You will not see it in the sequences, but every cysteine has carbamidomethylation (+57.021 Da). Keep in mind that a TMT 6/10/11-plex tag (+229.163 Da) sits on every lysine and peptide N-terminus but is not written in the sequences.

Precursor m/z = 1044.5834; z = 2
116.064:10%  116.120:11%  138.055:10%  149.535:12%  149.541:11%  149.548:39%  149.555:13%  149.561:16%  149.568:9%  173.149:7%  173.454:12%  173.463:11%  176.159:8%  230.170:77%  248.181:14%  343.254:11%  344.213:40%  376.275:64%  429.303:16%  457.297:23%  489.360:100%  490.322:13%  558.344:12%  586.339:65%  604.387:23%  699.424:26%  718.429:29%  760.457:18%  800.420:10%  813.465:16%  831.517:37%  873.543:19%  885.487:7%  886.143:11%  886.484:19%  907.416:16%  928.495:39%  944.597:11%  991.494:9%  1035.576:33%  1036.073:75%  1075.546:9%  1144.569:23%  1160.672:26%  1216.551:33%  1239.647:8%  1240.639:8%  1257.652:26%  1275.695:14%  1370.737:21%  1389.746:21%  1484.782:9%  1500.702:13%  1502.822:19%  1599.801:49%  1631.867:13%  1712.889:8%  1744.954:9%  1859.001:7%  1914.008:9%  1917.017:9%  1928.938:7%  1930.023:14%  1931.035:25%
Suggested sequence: NLELNDDTILNDIK [99%]
Mods: only the fixed ones
Mass error: +0.3 ppm
Intensity explained: 67%
Bonds covered: 12 of 13
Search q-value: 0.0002
Source protein: Tetratricopeptide repeat protein 27 (TTC27, Q6P3X3)
Position in protein: 314-327
Protein's organism: Homo sapiens
Precursor neutral mass: 2087.152 Da
Order not fixed by the main ion series: D7-T8
Peak labels:
y1	376.275
y2	489.360
y3	604.387
y4	718.429
y5	831.517
y6	944.597
y8	1160.672
y9	1275.695
y10	1389.746
y11	1502.822
y12	1631.867
y13	1744.954
b1	344.213
b2	457.297
b3	586.339
b4	699.424
b5	813.465
b6	928.495
b8	1144.569
b9	1257.652
b10	1370.737
b11	1484.782
b12	1599.801
b13	1712.889
b9-H2O	1239.647
a2	429.303
a3	558.344
precursor-H2O(2+)	1035.576
precursor-NH3(2+)	1036.073
whole tag	230.170

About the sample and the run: organism=Homo sapiens. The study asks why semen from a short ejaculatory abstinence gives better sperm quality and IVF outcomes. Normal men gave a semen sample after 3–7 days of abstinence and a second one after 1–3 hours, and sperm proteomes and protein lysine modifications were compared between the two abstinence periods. Conditions of this sample: material: sperm from semen; clinical group: normal. Cleaved with trypsin. Instrument and fragmentation method: Orbitrap Fusion, HCD.